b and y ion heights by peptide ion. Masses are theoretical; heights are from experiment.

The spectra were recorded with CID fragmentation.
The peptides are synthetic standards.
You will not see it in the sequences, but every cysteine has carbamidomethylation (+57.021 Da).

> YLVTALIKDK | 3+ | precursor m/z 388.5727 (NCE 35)
131.574	1	y2^2
147.113	2	y1
195.621	1	y3^2
252.163	1	y4^2
262.140	1	y2
277.155	17	b2
344.224	1	y6^2
376.223	1	b3
390.235	1	y3
394.747	6	y7^2
444.282	100	y8^2
451.789	1	b8^2
477.271	1	b4
500.824	19	y9^2
503.319	2	y4
509.303	1	b9^2
548.308	1	b5
616.403	1	y5
661.392	1	b6
687.440	2	y6
774.476	1	b7
788.488	1	y7
887.556	1	y8
902.571	1	b8
1017.598	1	b9

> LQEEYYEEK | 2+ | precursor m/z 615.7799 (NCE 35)
242.150	22	b2
276.155	4	y2
366.166	1	y5^2
371.193	6	b3
405.198	4	y3
430.687	1	y6^2
495.209	1	y7^2
500.235	4	b4
559.238	10	y8^2
568.261	9	y4
663.298	3	b5
731.325	13	y5
826.362	3	b6
860.367	19	y6
955.404	3	b7
989.410	100	y7
1084.447	2	b8
1117.468	2	y8

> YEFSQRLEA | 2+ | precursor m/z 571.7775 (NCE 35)
219.098	3	y2
293.113	44	b2
332.182	2	y3
352.190	1	y6^2
406.190	2	b6^2
425.725	9	y7^2
440.182	11	b3
462.732	7	b7^2
488.283	10	y4
490.246	1	y8^2
527.214	100	b4
527.254	100	b8^2
616.341	9	y5
655.272	3	b5
703.373	29	y6
811.373	8	b6
850.442	74	y7
924.457	21	b7
979.484	2	y8
1053.500	1	b8

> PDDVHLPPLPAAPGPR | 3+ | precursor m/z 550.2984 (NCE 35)
175.119	1	y1
213.087	4	b2
213.627	4	y4^2
249.145	1	y5^2
272.172	1	y2
282.624	1	b5^2
328.114	2	b3
329.193	2	y3
333.190	97	y7^2
339.166	2	b6^2
387.693	6	b7^2
389.732	1	y8^2
426.246	45	y4
427.182	11	b4
436.219	18	b8^2
438.259	1	y9^2
486.785	100	y10^2
492.761	59	b9^2
497.283	19	y5
541.287	10	b10^2
543.327	4	y11^2
564.241	4	b5
568.320	13	y6
576.806	17	b11^2
612.325	42	b12^2
660.851	2	b13^2
661.391	3	y13^2
665.373	77	y7
677.325	41	b6
689.362	1	b14^2
718.904	4	y14^2
737.888	1	b15^2
774.378	2	b7
776.418	3	y15^2
778.457	1	y8
871.431	1	b8
875.510	4	y9
972.562	2	y10
984.515	44	b9
1085.647	1	y11
1152.605	1	b11
1223.642	1	b12

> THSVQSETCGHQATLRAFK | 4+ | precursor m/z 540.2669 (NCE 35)
183.113	1	y3^2
212.139	1	y5^3
213.111	1	b4^2
239.114	35	b2
261.163	1	y4^2
269.501	1	y7^3
277.140	3	b5^2
294.181	3	y2
312.187	2	y8^3
320.656	2	b6^2
326.146	5	b3
365.218	2	y3
368.229	3	y6^2
376.881	6	y10^3
385.177	4	b7^2
403.748	5	y7^2
425.214	7	b4
430.224	13	y11^3
435.701	6	b8^2
451.526	1	b12^3
463.907	46	y12^3
467.777	7	y8^2
475.205	3	b13^3
521.319	5	y4
536.307	1	y9^2
544.227	1	b10^2
546.583	1	b15^3
553.273	9	b5
564.817	30	y10^2
578.618	12	y15^3
611.641	14	y16^3
612.757	5	b11^2
622.295	13	b17^3
634.404	21	y5
640.651	62	y17^3
644.833	47	y11^2
671.318	7	b18^3
676.786	2	b12^2
686.338	16	y18^3
695.356	100	y12^2
712.305	1	b13^2
735.451	5	y6
759.878	21	y13^2
762.828	1	b14^2
769.348	8	b7
803.394	69	y14^2
806.488	4	y7
819.370	1	b15^2
867.423	14	y15^2
870.395	2	b8
897.421	2	b16^2
934.547	3	y8
1006.474	1	b18^2
1029.003	1	y18^2
1087.447	1	b10

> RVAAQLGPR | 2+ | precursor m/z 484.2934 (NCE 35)
175.119	15	y1
256.177	13	b2
263.658	2	b5^2
272.172	7	y2
285.672	1	y5^2
320.200	3	b6^2
327.214	6	b3
329.193	13	y3
348.711	1	b7^2
356.709	1	y7^2
397.238	2	b8^2
398.251	18	b4
406.243	1	y8^2
442.277	15	y4
526.310	47	b5
570.336	8	y5
639.394	69	b6
641.373	20	y6
696.415	97	b7
712.410	85	y7
793.468	15	b8
811.478	100	y8

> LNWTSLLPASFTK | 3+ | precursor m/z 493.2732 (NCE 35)
147.113	1	y1
198.118	1	y3^2
228.134	1	b2
248.160	1	y2
277.153	1	y5^2
325.679	62	y6^2
382.221	7	y7^2
395.229	3	y3
482.261	6	y4
482.279	6	y9^2
515.261	1	b4
532.803	2	y10^2
553.298	3	y5
602.293	2	b5
625.843	5	y11^2
650.351	100	y6
682.864	2	y12^2
715.377	57	b6
763.435	5	y7
828.461	16	b7
876.519	1	y8
925.514	1	b8
963.551	1	y9

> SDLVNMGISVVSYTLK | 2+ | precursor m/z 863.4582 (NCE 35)
260.197	1	y2
316.150	7	b3
361.245	7	y3
415.219	7	b4
524.308	14	y4
529.262	6	b5
533.811	1	y10^2
599.331	1	y11^2
611.340	40	y5
656.352	1	y12^2
660.302	25	b6
705.887	6	y13^2
710.408	36	y6
717.324	7	b7
762.429	5	y14^2
809.477	23	y7
830.408	31	b8
896.509	100	y8
917.440	7	b9
1009.593	20	y9
1016.508	8	b10
1066.614	91	y10
1115.577	17	b11
1197.655	22	y11
1202.609	7	b12
1311.698	51	y12
1365.672	3	b13
1410.766	3	y13
1466.720	2	b14
1579.804	1	b15

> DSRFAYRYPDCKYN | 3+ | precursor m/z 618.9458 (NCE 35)
203.066	1	b2
289.140	2	b5^2
296.124	8	y2
350.142	1	y5^2
359.167	1	b3
370.672	1	b6^2
398.668	3	y6^2
424.219	1	y3
448.722	13	b7^2
480.200	1	y7^2
506.236	2	b4
530.254	18	b8^2
577.273	4	b5
578.780	31	b9^2
584.250	20	y4
636.294	58	b10^2
639.782	2	y9^2
675.301	3	y10^2
699.277	1	y5
716.309	30	b11^2
740.336	5	b6
748.835	6	y11^2
780.357	100	b12^2
796.329	5	y6
826.886	1	y12^2
861.888	17	b13^2
896.437	1	b7
959.393	3	y7
1059.501	1	b8
1156.553	1	b9
1271.580	1	b10